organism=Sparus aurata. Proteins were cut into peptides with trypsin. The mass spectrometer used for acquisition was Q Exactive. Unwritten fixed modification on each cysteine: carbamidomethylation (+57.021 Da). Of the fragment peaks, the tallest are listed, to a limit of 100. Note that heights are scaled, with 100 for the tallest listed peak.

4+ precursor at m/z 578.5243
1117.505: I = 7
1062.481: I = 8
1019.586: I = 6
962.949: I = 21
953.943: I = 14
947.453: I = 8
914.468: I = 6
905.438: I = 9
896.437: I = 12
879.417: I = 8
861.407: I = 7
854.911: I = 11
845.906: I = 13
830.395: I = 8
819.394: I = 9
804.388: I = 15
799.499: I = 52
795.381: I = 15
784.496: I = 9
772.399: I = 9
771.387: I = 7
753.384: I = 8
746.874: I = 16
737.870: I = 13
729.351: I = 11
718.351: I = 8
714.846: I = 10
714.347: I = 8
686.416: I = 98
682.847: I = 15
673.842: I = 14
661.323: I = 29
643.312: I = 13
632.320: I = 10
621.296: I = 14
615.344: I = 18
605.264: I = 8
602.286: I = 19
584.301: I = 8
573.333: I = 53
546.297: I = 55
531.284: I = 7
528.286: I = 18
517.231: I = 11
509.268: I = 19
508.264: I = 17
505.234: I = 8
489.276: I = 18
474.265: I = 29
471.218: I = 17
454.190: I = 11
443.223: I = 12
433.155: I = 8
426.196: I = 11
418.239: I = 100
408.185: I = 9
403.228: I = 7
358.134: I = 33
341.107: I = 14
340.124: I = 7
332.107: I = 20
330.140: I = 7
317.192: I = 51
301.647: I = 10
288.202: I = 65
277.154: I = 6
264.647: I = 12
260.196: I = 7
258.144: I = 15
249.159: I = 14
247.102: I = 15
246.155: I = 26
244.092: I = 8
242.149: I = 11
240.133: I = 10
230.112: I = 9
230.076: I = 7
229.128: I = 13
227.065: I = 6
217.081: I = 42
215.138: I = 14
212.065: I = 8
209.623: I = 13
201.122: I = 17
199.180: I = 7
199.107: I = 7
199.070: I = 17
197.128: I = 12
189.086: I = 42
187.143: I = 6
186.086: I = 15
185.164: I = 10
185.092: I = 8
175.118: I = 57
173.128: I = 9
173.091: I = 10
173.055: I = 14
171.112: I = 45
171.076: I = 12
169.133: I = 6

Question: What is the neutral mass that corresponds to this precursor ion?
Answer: The neutral mass is 2310.068 Da, from (m/z − 1.00728) × 4.

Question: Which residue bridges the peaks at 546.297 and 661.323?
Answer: The difference is 115.026, which corresponds to aspartate (D), residue mass 115.027.

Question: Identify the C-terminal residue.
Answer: Residue: arginine (R).

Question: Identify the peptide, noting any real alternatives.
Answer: GLSEDTTDQTLRDAFDGATAAR
Confidence: almost certain, 99%
Next best: n/a

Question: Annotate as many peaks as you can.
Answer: y1 175.118, y2 246.155, y3 317.192, y4 418.239, y4++ 209.623, y5 489.276, y6 546.297, y7 661.323, y12++ 632.320, y13++ 682.847, y14++ 746.874, y15++ 804.388, y16++ 854.911, y17++ 905.438, y18++ 962.949, b2 171.112, b3 258.144, y2-NH3 229.128, y6-H2O 528.286, y6-H2O++ 264.647, y7-H2O 643.312, y13-H2O++ 673.842, y14-H2O++ 737.870, y15-H2O++ 795.381, y16-H2O++ 845.906, y17-H2O++ 896.437, y18-H2O++ 953.943, y20-NH3++ 1062.481, b3-H2O 240.133, internal-GAT 230.112, internal-DGA 244.092, internal-SED 332.107, internal-SEDT 433.155

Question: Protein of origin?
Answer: Nucleolin (ncl, A0A671Z3U5), residues 541 to 562.

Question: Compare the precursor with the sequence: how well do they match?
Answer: The calculated value is m/z 578.5254, and the resulting error is -1.9 ppm.